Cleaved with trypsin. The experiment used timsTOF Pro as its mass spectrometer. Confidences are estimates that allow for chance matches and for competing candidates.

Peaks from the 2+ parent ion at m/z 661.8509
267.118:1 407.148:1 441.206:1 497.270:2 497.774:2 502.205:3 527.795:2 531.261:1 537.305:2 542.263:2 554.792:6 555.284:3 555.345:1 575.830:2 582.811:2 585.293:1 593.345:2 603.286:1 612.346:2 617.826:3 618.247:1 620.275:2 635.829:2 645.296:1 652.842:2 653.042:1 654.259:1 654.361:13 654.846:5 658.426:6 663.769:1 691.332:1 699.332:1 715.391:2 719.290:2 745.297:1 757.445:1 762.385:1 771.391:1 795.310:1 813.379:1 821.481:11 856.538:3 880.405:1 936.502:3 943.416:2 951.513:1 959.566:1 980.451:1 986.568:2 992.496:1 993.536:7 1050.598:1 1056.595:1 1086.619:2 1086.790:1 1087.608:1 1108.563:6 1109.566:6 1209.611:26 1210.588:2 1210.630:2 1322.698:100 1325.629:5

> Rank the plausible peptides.
LTDGDYELLKR
Confidence: 99%

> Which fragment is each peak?
1322.698 -> prec, 1209.611 -> y10, 821.481 -> y6, 993.536 -> y8, 1108.563 -> y9, 1109.566 -> y9 iso1, 554.792 -> y9 2+, 658.426 -> y5, 936.502 -> y7, 502.205 -> b5, 497.774 -> y8 2+ iso1, 652.842 -> prec-H2O 2+, 497.270 -> y8 2+

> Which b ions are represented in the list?
b5.

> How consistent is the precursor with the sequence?
Theory gives m/z 661.8512; the error is then -0.4 ppm.

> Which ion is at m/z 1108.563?
That peak, m/z 1108.563, is y9: the last 9 residues (DGDYELLKR), charge 1+.

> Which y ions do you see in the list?
y5, y6, y7, y8, y9 and y10.